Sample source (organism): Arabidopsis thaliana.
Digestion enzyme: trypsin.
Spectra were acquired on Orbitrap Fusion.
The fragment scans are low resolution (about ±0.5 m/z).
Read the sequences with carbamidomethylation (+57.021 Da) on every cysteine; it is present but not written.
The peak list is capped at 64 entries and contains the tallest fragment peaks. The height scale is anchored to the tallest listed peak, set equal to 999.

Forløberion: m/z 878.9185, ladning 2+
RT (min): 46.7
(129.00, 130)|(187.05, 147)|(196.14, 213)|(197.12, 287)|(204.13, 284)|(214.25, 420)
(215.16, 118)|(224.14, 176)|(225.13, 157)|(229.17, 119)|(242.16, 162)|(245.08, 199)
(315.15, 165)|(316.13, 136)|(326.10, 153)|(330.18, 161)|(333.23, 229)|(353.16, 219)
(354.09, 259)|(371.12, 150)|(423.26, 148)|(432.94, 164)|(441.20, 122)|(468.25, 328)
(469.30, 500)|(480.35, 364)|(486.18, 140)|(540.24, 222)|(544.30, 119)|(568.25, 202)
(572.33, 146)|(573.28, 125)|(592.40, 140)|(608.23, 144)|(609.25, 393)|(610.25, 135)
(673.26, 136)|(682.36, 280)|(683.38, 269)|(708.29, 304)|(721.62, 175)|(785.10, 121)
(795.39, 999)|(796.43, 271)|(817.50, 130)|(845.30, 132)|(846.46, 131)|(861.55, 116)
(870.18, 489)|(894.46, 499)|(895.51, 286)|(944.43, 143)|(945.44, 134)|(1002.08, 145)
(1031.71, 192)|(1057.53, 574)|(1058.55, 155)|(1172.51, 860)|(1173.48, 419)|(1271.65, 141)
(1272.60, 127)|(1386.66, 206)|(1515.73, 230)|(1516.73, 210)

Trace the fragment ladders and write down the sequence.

With a charge of 2+, the precursor at m/z 878.9185 amounts to 1755.822 Da as a neutral molecule.

Starting from water plus a proton (19.018), the y series reads from the C-terminus:
y2 204.13: +185.11 = a mass that would fit A + N, or G + K/Q
y3 333.23: +129.10 = E
y4 480.35: +147.12 = F
y5 609.25: +128.90 = E
y6 708.29: +99.04 = V
y7 795.39: +87.10 = S
y8 894.46: +99.07 = V
y9 1057.53: +163.07 = Y
y10 1172.51: +114.98 = D
y11 1271.65: +99.14 = V
y12 1386.66: +115.01 = D
y13 1515.73: +129.07 = E
Whole peptide (MH+) minus the last y ion: 241.10 = a mass that would fit K/Q + L/I

b series read N-terminus first; origin at a proton (1.007):
b2 242.16: +241.15 = a mass that would fit K/Q + L/I
b3 371.12: +128.96 = E
b4 486.18: +115.06 = D

These steps get as far as <241.15>EDVDYVSVEFE<185.11>, leaving the gaps open.

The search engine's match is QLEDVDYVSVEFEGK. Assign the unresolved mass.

The gap of 241.15 is QL, calculated 241.143.
The gap of 185.11 is GK, calculated 185.116.
Whole peptide: calculated 1755.820 Da, measured 1755.822.

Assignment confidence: confident, 99%
Peaks accounted for: y2-17 at 187.05, y2 at 204.13, a2 at 214.25, b2-18 at 224.14, b2 at 242.16, y3-18 at 315.15, y3 at 333.23, b3-18 at 353.16, b3-17 at 354.09, b3 at 371.12, b4-18 at 468.25, y4 at 480.35, b4 at 486.18, b5-17 at 568.25, y5 at 609.25, y5 iso1 at 610.25, b6-18 at 682.36, y6 at 708.29, y7 at 795.39, y7 iso1 at 796.43, b7-18 at 845.30, p-18^2 at 870.18, y8 at 894.46, y8 iso1 at 895.51, b8-18 at 944.43, y9 at 1057.53, y9 iso1 at 1058.55, y10 at 1172.51, y10 iso1 at 1173.48, y11 at 1271.65, y11 iso1 at 1272.60, y12 at 1386.66, y13 at 1515.73, y13 iso1 at 1516.73